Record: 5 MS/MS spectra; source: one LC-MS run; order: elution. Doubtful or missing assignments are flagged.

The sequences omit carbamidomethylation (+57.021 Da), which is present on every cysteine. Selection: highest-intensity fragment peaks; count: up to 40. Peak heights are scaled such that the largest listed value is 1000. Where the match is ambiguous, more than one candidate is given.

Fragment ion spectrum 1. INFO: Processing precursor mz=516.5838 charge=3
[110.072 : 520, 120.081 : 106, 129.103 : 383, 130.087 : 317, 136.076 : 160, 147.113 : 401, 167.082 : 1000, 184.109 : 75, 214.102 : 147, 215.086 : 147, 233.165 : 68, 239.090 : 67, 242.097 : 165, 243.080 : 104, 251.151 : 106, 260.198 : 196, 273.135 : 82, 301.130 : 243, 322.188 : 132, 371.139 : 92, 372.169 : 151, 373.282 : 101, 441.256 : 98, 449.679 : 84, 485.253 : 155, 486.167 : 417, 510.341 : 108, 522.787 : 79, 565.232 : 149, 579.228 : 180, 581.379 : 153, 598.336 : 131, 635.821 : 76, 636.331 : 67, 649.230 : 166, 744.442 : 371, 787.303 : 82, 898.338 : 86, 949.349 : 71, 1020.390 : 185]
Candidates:
1. QMEDYHYAHLIK - confident, 99%
PTMs: none | Formula: C70H102N18O20S | Monoisotopic mass: 1546.7238 Da | Backbone bonds with an ion: 8 of 11 | Stretches of unproven order: Q1-D4
Peak identities:
[110.072 : 520 "imm. H", 120.081 : 106 "?", 129.103 : 383 "y1-H2O+", 130.087 : 317 "y1-NH3+", 136.076 : 160 "imm. Y", 147.113 : 401 "y1+", 167.082 : 1000 "?", 184.109 : 75 "?", 214.102 : 147 "?", 215.086 : 147 "?", 233.165 : 68 "?", 239.090 : 67 "?", 242.097 : 165 "b2-H2O+", 243.080 : 104 "b2-NH3+", 251.151 : 106 "internal HL", 260.198 : 196 "y2+", 273.135 : 82 "internal YH-CO", 301.130 : 243 "internal YH", 322.188 : 132 "internal AHL", 371.139 : 92 "b3-H2O+", 372.169 : 151 "internal HYA", 373.282 : 101 "y3+", 441.256 : 98 "y7++", 449.679 : 84 "?", 485.253 : 155 "internal YAHL", 486.167 : 417 "b4-H2O+", 510.341 : 108 "y4+", 522.787 : 79 "y8++", 565.232 : 149 "?", 579.228 : 180 "b9-H2O++", 581.379 : 153 "y5+", 598.336 : 131 "?", 635.821 : 76 "y10-H2O++", 636.331 : 67 "?", 649.230 : 166 "b5-H2O+", 744.442 : 371 "y6+", 787.303 : 82 "?", 898.338 : 86 "?", 949.349 : 71 "b7-H2O+", 1020.390 : 185 "b8-H2O+"]

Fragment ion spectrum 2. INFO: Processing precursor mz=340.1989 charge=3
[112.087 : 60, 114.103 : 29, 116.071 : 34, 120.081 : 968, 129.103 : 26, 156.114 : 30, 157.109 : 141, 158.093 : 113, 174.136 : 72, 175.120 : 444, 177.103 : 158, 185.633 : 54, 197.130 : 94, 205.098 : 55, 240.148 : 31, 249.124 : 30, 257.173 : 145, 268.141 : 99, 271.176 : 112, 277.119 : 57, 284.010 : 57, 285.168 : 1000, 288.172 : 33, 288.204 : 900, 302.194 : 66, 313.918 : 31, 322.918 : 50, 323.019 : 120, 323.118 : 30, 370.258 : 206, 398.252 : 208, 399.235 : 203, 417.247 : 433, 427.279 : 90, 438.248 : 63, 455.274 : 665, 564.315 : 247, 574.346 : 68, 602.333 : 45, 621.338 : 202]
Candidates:
1. RQIGFEIR - confident, 99%
PTMs: none | Formula: C45H75N15O12 | Monoisotopic mass: 1017.5720 Da | Backbone bonds with an ion: 6 of 7 | Stretches of unproven order: R1-Q2
Peak identities:
[112.087 : 60 "imm. R-NH3", 114.103 : 29 "?", 116.071 : 34 "?", 120.081 : 968 "imm. F", 129.103 : 26 "?", 156.114 : 30 "?", 157.109 : 141 "y1-H2O+", 158.093 : 113 "y1-NH3+", 174.136 : 72 "?", 175.120 : 444 "y1+", 177.103 : 158 "internal GF-CO", 185.633 : 54 "?", 197.130 : 94 "?", 205.098 : 55 "internal GF", 240.148 : 31 "?", 249.124 : 30 "internal FE-CO", 257.173 : 145 "a2+", 268.141 : 99 "b2-NH3+", 271.176 : 112 "y2-NH3+", 277.119 : 57 "internal FE", 284.010 : 57 "?", 285.168 : 1000 "b2+", 288.172 : 33 "?", 288.204 : 900 "y2+", 302.194 : 66 "?", 313.918 : 31 "?", 322.918 : 50 "?", 323.019 : 120 "?", 323.118 : 30 "?", 370.258 : 206 "a3+", 398.252 : 208 "b3+", 399.235 : 203 "y3-H2O+", 417.247 : 433 "y3+", 427.279 : 90 "a4+", 438.248 : 63 "b4-NH3+", 455.274 : 665 "b4+", 564.315 : 247 "y4+", 574.346 : 68 "?", 602.333 : 45 "?", 621.338 : 202 "y5+"]

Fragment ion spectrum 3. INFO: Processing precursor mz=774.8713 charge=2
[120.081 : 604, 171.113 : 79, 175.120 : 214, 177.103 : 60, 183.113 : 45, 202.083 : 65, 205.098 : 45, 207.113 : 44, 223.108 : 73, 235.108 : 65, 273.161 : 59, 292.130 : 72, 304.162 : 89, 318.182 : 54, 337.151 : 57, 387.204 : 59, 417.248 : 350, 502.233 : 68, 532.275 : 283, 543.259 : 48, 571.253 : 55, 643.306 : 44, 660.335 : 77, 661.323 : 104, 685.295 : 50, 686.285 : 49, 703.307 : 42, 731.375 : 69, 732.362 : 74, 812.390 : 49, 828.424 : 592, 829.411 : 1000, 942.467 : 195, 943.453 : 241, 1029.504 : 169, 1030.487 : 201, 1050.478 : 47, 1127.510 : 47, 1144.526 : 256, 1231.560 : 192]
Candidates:
1. LGFSNSN[+0.9840]PAQDLER - likely, 65%
2. LGFSN[+0.9840]SNPAQDLER - unlikely, 25%
3. LGFSNSNPAQ[+0.9840]DLER - unlikely, 10%
The peaks do not settle the modification site.
Peak identities, taking the likeliest candidate:
[120.081 : 604 "imm. F", 171.113 : 79 "b2+", 175.120 : 214 "y1+", 177.103 : 60 "internal GF-CO", 183.113 : 45 "?", 202.083 : 65 "internal SN", 205.098 : 45 "internal GF", 207.113 : 44 "internal FS-CO", 223.108 : 73 "?", 235.108 : 65 "internal FS", 273.161 : 59 "?", 292.130 : 72 "internal GFS", 304.162 : 89 "y2+", 318.182 : 54 "b3+", 337.151 : 57 "?", 387.204 : 59 "b4-H2O+", 417.248 : 350 "y3+", 502.233 : 68 "b5-NH3+", 532.275 : 283 "y4+", 543.259 : 48 "?", 571.253 : 55 "?", 643.306 : 44 "y5-NH3+", 660.335 : 77 "y5+", 661.323 : 104 "?", 685.295 : 50 "?", 686.285 : 49 "?", 703.307 : 42 "b7-H2O+", 731.375 : 69 "y6+", 732.362 : 74 "?", 812.390 : 49 "?", 828.424 : 592 "y7+", 829.411 : 1000 "?", 942.467 : 195 "?", 943.453 : 241 "y8+", 1029.504 : 169 "?", 1030.487 : 201 "y9+", 1050.478 : 47 "?", 1127.510 : 47 "y10-NH3+", 1144.526 : 256 "y10+", 1231.560 : 192 "y11+"]

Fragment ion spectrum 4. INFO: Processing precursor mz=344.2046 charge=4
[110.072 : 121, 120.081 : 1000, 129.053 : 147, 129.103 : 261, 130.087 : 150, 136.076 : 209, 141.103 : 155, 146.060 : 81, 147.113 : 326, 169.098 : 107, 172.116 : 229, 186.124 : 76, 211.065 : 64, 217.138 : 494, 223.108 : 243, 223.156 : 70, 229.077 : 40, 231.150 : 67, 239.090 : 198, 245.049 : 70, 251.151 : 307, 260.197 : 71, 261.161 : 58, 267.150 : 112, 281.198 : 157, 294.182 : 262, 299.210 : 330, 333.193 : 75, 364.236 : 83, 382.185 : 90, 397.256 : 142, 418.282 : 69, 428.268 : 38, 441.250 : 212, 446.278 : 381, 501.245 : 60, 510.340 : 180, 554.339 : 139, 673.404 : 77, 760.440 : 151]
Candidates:
1. KGIFPASYIHLK - confident, 99%
PTMs: none | Formula: C67H104N16O15 | Monoisotopic mass: 1372.7867 Da | Backbone bonds with an ion: 9 of 11 | Stretches of unproven order: K1-G2, P5-A6
Peak identities:
[110.072 : 121 "imm. H", 120.081 : 1000 "imm. F", 129.053 : 147 "?", 129.103 : 261 "y1-H2O+", 130.087 : 150 "y1-NH3+", 136.076 : 209 "imm. Y", 141.103 : 155 "b3-H2O++", 146.060 : 81 "?", 147.113 : 326 "y1+", 169.098 : 107 "b2-NH3+", 172.116 : 229 "?", 186.124 : 76 "b2+", 211.065 : 64 "?", 217.138 : 494 "?", 223.108 : 243 "?", 223.156 : 70 "internal IH-CO", 229.077 : 40 "?", 231.150 : 67 "?", 239.090 : 198 "?", 245.049 : 70 "?", 251.151 : 307 "internal IH", 260.197 : 71 "y2+", 261.161 : 58 "internal IF", 267.150 : 112 "?", 281.198 : 157 "b3-H2O+", 294.182 : 262 "?", 299.210 : 330 "b3+", 333.193 : 75 "?", 364.236 : 83 "internal IHL", 382.185 : 90 "?", 397.256 : 142 "y3+", 418.282 : 69 "a4+", 428.268 : 38 "b4-H2O+", 441.250 : 212 "?", 446.278 : 381 "b4+", 501.245 : 60 "internal SYIH", 510.340 : 180 "y4+", 554.339 : 139 "?", 673.404 : 77 "y5+", 760.440 : 151 "y6+"]

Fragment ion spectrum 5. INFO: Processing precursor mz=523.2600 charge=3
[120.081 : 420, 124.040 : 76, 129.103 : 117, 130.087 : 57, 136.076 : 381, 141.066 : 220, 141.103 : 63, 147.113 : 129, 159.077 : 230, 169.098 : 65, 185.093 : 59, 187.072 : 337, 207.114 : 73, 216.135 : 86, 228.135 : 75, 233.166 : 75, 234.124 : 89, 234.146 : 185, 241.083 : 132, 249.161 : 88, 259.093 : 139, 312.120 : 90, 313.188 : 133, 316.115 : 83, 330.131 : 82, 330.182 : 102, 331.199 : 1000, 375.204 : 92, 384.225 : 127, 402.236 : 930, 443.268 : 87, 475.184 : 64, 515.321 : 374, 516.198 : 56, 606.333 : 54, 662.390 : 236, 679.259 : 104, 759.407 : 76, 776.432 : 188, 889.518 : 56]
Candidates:
1. GEEEAYLNFIAPSK - confident, 99%
PTMs: none | Formula: C71H106N16O24 | Monoisotopic mass: 1566.7566 Da | Backbone bonds with an ion: 11 of 13 | Stretches of unproven order: G1-E2, E4-A5
Peak identities:
[120.081 : 420 "imm. F", 124.040 : 76 "?", 129.103 : 117 "y1-H2O+", 130.087 : 57 "y1-NH3+", 136.076 : 381 "imm. Y", 141.066 : 220 "?", 141.103 : 63 "internal AP-CO", 147.113 : 129 "y1+", 159.077 : 230 "a2+", 169.098 : 65 "internal AP", 185.093 : 59 "internal PS", 187.072 : 337 "b2+", 207.114 : 73 "?", 216.135 : 86 "y2-H2O+", 228.135 : 75 "internal LN", 233.166 : 75 "?", 234.124 : 89 "?", 234.146 : 185 "y2+", 241.083 : 132 "internal EE-H2O", 249.161 : 88 "y5-H2O++", 259.093 : 139 "internal EE", 312.120 : 90 "internal EEA-H2O", 313.188 : 133 "y3-H2O+", 316.115 : 83 "b3+", 330.131 : 82 "internal EEA", 330.182 : 102 "?", 331.199 : 1000 "y3+", 375.204 : 92 "internal LNF", 384.225 : 127 "y4-H2O+", 402.236 : 930 "y4+", 443.268 : 87 "?", 475.184 : 64 "?", 515.321 : 374 "y5+", 516.198 : 56 "b5+", 606.333 : 54 "?", 662.390 : 236 "y6+", 679.259 : 104 "b6+", 759.407 : 76 "y7-NH3+", 776.432 : 188 "y7+", 889.518 : 56 "y8+"]

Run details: Organism: Homo sapiens. The proteins were cleaved with trypsin. Dissociation method: HCD.